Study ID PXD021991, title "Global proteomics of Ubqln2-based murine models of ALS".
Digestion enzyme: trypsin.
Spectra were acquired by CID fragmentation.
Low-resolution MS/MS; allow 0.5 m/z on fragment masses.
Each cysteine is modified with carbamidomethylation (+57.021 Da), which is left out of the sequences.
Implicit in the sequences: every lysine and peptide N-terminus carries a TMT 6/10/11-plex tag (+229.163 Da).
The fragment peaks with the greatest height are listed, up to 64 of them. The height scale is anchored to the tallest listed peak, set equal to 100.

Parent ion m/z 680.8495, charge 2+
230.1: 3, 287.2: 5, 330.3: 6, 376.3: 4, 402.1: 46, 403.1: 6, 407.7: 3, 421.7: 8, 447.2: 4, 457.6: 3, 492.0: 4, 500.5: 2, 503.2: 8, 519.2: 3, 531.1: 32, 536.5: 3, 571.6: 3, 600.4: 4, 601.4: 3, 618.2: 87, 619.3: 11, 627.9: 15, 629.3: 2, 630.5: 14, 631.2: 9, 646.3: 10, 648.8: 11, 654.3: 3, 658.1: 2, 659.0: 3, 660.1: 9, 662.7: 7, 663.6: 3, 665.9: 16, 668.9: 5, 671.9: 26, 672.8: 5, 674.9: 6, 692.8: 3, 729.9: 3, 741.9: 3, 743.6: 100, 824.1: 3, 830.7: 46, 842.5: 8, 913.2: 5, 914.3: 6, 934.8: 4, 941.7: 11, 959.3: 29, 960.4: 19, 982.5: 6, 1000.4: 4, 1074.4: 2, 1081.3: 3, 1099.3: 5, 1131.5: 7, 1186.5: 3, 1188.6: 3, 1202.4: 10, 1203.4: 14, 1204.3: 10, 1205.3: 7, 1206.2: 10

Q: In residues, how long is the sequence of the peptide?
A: A total of 11 residues.

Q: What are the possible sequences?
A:
#1 GDEPDVASVSR (99%)

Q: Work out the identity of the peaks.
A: 287.2 -> b1, 402.1 -> b2, 403.1 -> b2 13C, 503.2 -> a3, 519.2 -> y5, 531.1 -> b3, 618.2 -> y6, 619.3 -> y6 13C, 671.9 -> prec-H2O^2, 830.7 -> y8, 842.5 -> b6, 913.2 -> b7, 959.3 -> y9, 960.4 -> y9 13C, 982.5 -> b8-H2O, 1000.4 -> b8, 1074.4 -> y10, 1081.3 -> b9-H2O, 1099.3 -> b9, 1186.5 -> b10

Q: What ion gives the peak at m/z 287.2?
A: Ion b1 is the peak at m/z 287.2: the first residue (G), charge 1+.